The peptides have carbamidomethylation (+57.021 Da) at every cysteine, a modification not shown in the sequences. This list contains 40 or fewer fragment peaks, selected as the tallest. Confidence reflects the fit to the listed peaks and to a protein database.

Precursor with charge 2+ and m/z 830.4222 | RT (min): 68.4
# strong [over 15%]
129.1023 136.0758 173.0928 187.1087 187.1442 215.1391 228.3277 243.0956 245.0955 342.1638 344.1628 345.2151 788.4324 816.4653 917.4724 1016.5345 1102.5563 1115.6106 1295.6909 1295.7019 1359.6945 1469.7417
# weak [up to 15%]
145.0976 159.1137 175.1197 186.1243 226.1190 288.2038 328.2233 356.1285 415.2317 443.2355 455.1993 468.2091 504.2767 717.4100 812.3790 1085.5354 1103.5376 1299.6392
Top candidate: TAQPM[Oxidation]VVENAVSEIR
Confidence: 0.99
Mods: oxidation on M5; Theoretical neutral mass: 1658.8298 Da; Share of listed intensity explained: 45%; Backbone bonds with an ion: 9 of 14; From protein: LysM domain/BON superfamily protein (NCTC10529_01113, A0AAX2J3G1); Measured neutral mass: 1658.830 Da; Residues whose order the peaks leave open: T1-A2, P4-M5, N9-V11, S12-E13
Fragment annotation:
  175.1197 y1
  288.2038 y2
  504.2767 y4
  788.4324 y7
  917.4724 y8
  1016.5345 y9
  1115.6106 y10
  1359.6945 y12
  173.0928 b2
  1295.7019 y12-64
  1469.7417 y13-18
  145.0976 a2
  344.1628 internal PM[Oxidation]V
  443.2355 internal PM[Oxidation]VV

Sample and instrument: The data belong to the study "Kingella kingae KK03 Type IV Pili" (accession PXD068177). Sample origin: Kingella kingae PYKK081. Sample conditions: strain: KK03; genotype: wild type; material: purified type IV pili; medium: chocolate agar. For digestion, trypsin was used. The mass spectrometer used for acquisition was Orbitrap Exploris 480.